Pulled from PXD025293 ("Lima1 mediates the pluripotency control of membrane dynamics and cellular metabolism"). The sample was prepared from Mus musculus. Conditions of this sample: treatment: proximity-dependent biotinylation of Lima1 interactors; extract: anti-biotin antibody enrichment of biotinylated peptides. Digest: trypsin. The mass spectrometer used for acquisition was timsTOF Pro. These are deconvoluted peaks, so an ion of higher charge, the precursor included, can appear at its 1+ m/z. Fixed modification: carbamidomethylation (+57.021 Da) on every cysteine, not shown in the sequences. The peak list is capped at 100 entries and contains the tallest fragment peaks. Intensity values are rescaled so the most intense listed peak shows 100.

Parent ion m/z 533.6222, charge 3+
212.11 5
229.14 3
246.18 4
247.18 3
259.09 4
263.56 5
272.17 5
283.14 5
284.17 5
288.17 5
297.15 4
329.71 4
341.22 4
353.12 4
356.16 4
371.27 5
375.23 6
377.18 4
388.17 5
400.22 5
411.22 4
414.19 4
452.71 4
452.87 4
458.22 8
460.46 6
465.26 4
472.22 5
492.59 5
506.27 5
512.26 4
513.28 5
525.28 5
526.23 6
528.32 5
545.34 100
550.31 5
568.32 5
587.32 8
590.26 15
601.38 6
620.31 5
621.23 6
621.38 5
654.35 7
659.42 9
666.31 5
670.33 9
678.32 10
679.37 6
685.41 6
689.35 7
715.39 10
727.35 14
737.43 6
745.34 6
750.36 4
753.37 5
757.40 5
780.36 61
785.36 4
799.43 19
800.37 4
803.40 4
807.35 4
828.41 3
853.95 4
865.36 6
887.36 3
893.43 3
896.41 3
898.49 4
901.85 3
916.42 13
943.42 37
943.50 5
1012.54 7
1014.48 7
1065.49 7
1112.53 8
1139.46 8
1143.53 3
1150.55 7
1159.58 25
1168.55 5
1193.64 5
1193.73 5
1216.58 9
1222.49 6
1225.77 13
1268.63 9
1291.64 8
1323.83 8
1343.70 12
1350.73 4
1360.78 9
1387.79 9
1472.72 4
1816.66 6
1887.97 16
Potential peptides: {"NIIVM[Oxidation]NVDSLSIHK": 0.90}
Modifications: oxidation on M5
Molecular formula: C69H119N19O22S
Calculated mass: 1597.8498 Da
Precursor error: -3.1 ppm
Share of listed intensity explained: 9%
Cleavages seen: 6 of 13
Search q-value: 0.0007
Protein match: Intermembrane lipid transfer protein VPS13C (Vps13c, Q8BX70)
Residues: 1643-1656
Species: Mus musculus
Measured neutral mass: 1597.845 Da
Fragment ions:
284.17 → y2
799.43 → y7
400.22 → y7++
898.49 → y8
1012.54 → y9
1159.58 → y10
341.22 → b3
587.32 → b5